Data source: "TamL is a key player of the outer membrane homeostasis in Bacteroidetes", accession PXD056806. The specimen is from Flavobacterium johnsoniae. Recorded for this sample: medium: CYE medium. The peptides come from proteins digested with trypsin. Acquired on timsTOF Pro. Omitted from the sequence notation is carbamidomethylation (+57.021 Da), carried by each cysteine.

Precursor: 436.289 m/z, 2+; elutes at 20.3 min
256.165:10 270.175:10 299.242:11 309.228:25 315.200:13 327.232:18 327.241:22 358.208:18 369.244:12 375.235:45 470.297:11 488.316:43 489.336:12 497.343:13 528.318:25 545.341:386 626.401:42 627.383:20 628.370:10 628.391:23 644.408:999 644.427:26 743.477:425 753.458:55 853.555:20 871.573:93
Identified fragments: {"y3": 375.24, "y4": 488.32, "y5": 545.34, "y6": 644.41, "y7": 743.48, "b3": 327.24, "b5": 497.34, "y3-NH3": 358.21, "y5-NH3": 528.32, "y6-H2O": 626.40, "y6-NH3": 627.38, "b3-H2O": 309.23, "a3": 299.24, "precursor": 871.57, "VVG internal": 256.17}
Likeliest peptide: KVVGIISR - very high
Calculated mass: 870.5651 Da | Bonds covered: 5 of 7 | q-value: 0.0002 | Protein: CBS domain-containing protein (SAMN05444388_101878, A0A1M5HIM7) | Residues: 46-53 | Species: Flavobacterium johnsoniae | Residues the ladder does not order: I6-R8